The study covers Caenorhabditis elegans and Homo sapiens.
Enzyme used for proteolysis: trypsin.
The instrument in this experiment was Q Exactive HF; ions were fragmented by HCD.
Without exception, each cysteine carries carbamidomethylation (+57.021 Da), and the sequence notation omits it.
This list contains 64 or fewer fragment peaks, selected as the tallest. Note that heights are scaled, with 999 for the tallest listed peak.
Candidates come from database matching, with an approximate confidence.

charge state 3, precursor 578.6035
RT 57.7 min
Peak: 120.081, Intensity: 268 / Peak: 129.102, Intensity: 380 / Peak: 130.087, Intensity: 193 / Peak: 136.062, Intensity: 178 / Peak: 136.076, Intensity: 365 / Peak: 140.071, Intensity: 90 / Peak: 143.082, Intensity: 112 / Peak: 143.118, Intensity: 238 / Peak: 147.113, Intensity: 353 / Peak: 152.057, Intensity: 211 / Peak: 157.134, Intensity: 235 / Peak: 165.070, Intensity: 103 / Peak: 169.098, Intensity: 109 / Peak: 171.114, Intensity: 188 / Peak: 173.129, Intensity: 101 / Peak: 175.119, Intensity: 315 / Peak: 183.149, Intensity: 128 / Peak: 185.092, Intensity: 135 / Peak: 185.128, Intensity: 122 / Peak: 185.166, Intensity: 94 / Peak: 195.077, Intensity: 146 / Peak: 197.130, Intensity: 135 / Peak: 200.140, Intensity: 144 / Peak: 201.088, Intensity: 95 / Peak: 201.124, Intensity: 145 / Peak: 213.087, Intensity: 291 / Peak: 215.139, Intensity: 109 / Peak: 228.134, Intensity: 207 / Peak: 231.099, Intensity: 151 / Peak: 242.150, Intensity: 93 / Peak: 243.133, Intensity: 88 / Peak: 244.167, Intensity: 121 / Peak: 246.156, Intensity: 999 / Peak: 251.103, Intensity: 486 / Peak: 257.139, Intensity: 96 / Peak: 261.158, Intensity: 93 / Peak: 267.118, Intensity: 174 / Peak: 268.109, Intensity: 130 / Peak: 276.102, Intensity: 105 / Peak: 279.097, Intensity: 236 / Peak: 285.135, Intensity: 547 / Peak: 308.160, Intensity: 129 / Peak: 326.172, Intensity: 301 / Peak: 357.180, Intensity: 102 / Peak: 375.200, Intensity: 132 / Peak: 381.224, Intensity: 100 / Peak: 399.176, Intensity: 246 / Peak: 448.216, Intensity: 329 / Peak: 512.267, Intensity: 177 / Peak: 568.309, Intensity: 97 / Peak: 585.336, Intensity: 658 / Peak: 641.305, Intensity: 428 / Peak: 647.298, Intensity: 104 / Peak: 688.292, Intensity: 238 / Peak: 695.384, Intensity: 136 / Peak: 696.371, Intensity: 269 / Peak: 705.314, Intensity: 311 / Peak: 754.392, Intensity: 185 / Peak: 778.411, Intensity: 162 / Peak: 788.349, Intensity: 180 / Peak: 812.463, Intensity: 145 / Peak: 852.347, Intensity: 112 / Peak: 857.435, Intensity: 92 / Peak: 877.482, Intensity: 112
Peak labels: y1 175.119, y2 246.156, y4 448.216, y6 705.314, y7 852.347, b2 285.135, b3 399.176, b4 512.267, b5 641.305, b6 754.392, y6-17 688.292, y7-64 788.349, a2 257.139, int(NLE) 357.180, Imm-F 120.081
Plausible peptides:
#1 FHNLELQM(+15.99)QESDAR 0.99
Mods: oxidation on M8
Intensity explained: 34%
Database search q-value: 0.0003
Neutral mass: 1732.789 Da
Stretches of unproven order: F1-H2, Q9-E10, S11-D12